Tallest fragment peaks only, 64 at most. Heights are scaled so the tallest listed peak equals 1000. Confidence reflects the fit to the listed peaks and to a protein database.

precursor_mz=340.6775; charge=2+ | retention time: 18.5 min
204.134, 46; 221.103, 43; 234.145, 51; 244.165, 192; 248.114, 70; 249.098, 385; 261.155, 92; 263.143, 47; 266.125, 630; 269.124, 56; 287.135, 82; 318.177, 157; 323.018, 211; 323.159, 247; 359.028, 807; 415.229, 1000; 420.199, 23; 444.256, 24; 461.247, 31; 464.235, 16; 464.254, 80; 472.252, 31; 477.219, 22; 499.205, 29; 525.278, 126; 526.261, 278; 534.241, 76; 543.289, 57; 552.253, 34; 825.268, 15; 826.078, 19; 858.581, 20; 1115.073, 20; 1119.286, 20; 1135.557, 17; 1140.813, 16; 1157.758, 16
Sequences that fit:
1) HQPGGGK - 99%
PTMs: none
Precursor mass error: +0.4 ppm
Bonds covered: 6 of 6
Protein's organism: Homo sapiens
Ions assigned:
- 415.23: y5
- 266.13: b2
- 249.10: b2-NH3
- 526.26: y6-NH3
- 318.18: y4
- 261.16: y3
- 534.24: b6
- 248.11: b2-H2O
- 543.29: y6
- 269.12: internal PGGG
- 204.13: y2
- 420.20: b4
- 477.22: b5

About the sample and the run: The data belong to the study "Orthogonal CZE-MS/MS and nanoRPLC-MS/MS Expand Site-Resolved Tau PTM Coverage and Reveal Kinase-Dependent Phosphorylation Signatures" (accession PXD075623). Organism of origin: Homo sapiens. The sample: material: recombinant tau protein; treatment: GSK3β in vitro phosphorylation; tau isoform: 2N4R. Cleaved with trypsin. Spectra were acquired by HCD fragmentation; the instrument was Orbitrap Exploris 480.